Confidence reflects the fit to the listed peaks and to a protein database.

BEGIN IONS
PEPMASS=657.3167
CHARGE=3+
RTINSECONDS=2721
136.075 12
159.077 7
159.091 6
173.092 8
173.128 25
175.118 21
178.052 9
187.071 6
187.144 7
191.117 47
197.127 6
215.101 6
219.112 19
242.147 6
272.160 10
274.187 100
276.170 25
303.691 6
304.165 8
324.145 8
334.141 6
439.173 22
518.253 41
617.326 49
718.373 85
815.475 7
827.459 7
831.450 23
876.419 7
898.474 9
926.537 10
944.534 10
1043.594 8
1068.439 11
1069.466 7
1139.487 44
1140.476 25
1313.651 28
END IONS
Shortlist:
#1 AFDWHPEQGALTVEDVR (very high)
Mods: none | Cleavages seen: 10 of 16 | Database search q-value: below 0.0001 | Taxon: Amycolatopsis mediterranei | Neutral mass: 1968.928 Da | Stretches of unproven order: A1-F2, W4-H5, P6-G9, E14-D15
Labelled peaks: y2 at 274.19 | y6 at 718.37 | y5 at 617.33 | a2 at 191.12 | b10 at 1139.49 | y4 at 518.25 | y12 at 1313.65 | y7 at 831.45 | int. DWH at 439.17 | y1 at 175.12 | b2 at 219.11 | b9 at 1068.44 | int. WH at 324.15 | y15^2 at 876.42 | b3 at 334.14 | int. DV at 215.10 | int. GAL at 242.15 | W immonium at 159.09

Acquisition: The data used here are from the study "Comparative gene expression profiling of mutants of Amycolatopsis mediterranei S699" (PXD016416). Sample species: Amycolatopsis mediterranei S699. Conditions of this sample: material: cells. The protease here was trypsin. Note that the instrument was Q Exactive.